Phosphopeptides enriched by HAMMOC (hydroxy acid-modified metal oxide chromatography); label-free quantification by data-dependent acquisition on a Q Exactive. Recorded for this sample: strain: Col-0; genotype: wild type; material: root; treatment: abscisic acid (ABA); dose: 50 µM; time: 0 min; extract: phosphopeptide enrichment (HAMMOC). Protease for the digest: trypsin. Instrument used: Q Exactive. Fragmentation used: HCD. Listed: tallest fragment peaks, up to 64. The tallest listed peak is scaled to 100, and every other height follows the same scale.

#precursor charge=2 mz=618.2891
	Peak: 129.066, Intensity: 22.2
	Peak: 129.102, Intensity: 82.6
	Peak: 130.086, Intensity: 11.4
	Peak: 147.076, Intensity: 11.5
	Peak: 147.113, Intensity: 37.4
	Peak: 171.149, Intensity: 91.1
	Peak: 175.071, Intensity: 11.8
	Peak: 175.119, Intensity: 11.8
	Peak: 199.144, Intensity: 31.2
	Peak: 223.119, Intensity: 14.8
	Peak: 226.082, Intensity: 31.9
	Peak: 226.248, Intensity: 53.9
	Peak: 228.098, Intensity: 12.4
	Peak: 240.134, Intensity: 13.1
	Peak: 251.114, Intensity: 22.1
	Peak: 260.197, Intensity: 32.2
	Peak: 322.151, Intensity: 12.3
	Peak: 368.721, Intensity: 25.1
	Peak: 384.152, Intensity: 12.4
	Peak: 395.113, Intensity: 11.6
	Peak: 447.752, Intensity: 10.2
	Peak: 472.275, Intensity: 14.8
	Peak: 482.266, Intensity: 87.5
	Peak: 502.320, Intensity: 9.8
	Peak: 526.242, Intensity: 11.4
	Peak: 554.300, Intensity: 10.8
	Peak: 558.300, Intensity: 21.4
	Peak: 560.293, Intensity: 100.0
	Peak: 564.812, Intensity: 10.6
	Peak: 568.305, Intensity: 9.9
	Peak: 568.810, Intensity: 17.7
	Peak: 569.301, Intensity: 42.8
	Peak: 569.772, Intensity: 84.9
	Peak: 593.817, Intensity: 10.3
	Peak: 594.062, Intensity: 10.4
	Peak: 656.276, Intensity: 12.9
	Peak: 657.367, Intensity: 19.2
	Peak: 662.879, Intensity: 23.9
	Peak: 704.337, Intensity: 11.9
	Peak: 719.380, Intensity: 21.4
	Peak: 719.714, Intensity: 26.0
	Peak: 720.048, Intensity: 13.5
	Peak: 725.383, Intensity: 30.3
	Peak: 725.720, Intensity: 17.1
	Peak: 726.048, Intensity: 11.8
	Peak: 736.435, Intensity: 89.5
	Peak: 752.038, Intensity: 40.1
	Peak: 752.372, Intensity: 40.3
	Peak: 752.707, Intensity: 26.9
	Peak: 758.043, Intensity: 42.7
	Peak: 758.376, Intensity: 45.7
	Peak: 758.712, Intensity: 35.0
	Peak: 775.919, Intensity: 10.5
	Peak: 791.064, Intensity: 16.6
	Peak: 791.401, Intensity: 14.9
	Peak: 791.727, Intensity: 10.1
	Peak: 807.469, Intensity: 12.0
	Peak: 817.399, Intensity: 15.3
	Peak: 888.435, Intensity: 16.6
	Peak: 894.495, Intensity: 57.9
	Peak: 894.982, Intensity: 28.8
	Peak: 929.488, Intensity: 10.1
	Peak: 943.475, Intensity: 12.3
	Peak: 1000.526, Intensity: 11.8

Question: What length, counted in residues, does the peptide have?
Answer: The peptide is 11 residues long.

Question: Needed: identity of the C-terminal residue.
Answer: K, that is, lysine.

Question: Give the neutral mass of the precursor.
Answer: The calculation (m/z − 1.00728) × 2 returns 1234.564 Da.

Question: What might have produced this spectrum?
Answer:
- SSS(+79.97)SAPHLEIK (fairly confident, 90%)

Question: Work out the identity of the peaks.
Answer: y1-H2O 129.10 | y1-NH3 130.09 | a2 147.08 | y1 147.11 | b2 175.07 | y2 260.20 | y6 2+ 368.72 | y8 2+ 447.75 | y9-H3PO4 2+ 482.27 | y4 502.32 | precursor-H3PO4 2+ 569.30 | y6 736.44 | y7 807.47 | y8 894.50